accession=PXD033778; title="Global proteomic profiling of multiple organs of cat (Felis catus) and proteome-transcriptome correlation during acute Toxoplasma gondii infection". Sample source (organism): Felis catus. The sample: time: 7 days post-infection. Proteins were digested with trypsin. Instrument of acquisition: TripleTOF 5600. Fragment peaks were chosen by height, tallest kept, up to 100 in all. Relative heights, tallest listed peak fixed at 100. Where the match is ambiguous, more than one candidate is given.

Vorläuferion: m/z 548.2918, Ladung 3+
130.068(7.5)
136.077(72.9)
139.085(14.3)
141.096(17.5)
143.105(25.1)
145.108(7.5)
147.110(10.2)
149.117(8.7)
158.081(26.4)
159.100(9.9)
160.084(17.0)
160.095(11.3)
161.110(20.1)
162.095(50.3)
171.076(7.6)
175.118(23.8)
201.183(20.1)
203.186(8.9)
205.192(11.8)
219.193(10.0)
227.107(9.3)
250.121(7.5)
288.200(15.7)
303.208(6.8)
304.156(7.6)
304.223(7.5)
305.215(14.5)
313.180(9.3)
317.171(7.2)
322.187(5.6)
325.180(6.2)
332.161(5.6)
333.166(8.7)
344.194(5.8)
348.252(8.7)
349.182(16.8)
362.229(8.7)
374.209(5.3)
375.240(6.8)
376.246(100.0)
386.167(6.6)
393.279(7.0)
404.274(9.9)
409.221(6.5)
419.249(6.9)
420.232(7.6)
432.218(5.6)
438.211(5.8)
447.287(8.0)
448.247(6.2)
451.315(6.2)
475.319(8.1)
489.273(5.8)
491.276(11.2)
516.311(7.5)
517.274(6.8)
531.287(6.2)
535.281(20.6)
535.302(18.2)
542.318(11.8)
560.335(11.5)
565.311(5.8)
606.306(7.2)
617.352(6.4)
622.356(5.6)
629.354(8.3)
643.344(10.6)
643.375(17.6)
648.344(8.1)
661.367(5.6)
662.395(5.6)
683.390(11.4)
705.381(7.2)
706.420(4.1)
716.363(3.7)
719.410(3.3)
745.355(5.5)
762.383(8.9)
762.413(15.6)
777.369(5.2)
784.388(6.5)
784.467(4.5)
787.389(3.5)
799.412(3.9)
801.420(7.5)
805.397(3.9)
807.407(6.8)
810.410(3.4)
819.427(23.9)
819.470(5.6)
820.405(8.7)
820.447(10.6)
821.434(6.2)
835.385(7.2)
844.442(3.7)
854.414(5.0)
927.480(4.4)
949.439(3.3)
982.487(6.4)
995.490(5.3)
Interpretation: [iTRAQ8plex]-APSTYGGGLSVSSR
Confidence in the match: confident, 99%
Modifications: an iTRAQ 8-plex tag on the N-terminus
Calculated monoisotopic mass: 1641.8629 Da
Error: -5.7 ppm
Intensity explained: 34%
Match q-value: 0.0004
Neutral mass: 1641.854 Da
Residues the ladder does not order: P2-S3
Assignments: imm. Y (136.077) | y1 (175.118) | y3-17 (332.161) | y7-18^2 (344.194) | a1 (348.252) | y3 (349.182) | b1 (376.246) | y4 (448.247) | y5-18 (517.274) | y5 (535.281) | b3-18 (542.318) | b3 (560.335) | b4-18 (643.375) | b4 (661.367) | y7 (705.381) | y8 (762.413) | y9-18 (801.420) | y9 (819.427) | y10 (982.487) | b8 (995.490)